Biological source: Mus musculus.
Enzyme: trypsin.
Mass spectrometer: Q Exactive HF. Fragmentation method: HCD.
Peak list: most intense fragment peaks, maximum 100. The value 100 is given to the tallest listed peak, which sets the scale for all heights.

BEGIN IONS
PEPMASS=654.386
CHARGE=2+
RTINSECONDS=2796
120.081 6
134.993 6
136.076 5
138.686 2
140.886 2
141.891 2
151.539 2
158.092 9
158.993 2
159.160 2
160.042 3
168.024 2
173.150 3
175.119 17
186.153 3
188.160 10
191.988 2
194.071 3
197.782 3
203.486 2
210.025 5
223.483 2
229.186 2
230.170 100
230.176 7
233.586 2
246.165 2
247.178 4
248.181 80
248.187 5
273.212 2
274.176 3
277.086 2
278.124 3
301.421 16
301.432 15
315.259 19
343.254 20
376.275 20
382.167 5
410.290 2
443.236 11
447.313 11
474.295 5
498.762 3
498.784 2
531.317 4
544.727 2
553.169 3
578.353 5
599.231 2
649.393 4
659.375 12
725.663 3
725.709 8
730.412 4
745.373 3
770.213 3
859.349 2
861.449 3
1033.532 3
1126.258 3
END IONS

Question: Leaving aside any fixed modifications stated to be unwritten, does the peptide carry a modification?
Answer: Yes, the following: a TMT 6/10/11-plex tag on the N-terminus and a TMT 6/10/11-plex tag on K8.

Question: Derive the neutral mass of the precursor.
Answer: 1306.757 Da; that is (m/z − 1.00728) times 2.

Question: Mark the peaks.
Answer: 230.170 = intact tag, 376.275 = y1, 343.254 = b1, 315.259 = a1, 659.375 = b4, 447.313 = y2, 578.353 = y3, 474.295 = b2, 531.317 = b3, 730.412 = b5, 649.393 = y4, 861.449 = b6

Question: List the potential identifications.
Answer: [TMT6plex]-LMGQAMAK[TMT6plex] (very strong)

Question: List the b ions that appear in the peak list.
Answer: b1, b2, b3, b4, b5 and b6.

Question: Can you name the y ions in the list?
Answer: y1, y2, y3 and y4.

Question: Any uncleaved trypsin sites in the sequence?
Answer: Zero missed sites.